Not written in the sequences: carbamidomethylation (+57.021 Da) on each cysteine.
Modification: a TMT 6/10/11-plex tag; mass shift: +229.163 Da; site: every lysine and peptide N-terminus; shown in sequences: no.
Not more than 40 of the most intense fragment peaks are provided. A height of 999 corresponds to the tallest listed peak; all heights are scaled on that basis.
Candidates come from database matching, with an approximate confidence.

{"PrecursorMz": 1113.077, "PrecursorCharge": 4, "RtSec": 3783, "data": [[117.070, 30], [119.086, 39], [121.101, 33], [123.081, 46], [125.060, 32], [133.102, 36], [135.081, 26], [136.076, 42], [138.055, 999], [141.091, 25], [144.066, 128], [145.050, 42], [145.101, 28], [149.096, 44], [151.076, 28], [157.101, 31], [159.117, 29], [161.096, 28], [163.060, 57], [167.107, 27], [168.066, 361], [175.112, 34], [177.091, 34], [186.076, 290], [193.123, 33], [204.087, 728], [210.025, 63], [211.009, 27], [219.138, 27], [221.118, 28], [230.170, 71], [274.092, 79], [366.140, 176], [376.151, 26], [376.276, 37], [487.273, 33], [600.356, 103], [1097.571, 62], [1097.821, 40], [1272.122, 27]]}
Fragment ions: {"376.276": "y1", "487.273": "b3", "600.356": "b4", "136.076": "immonium Y", "230.170": "whole tag"}
Top hit: EAGIPYDAQVTDIDYM(+15.99)EDKKDFTYDEVAFK (possible)
Observed mass: 4448.279 Da

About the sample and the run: Sample species: Mus musculus. Conditions of this sample: strain: C57BL/6N; material: small intestine; extract: glycopeptide enriched (ZIC-HILIC); sex: 5 male and 5 female mice plus pooled reference in one TMT set. Digested with trypsin. These are HCD spectra acquired on Orbitrap Exploris 240.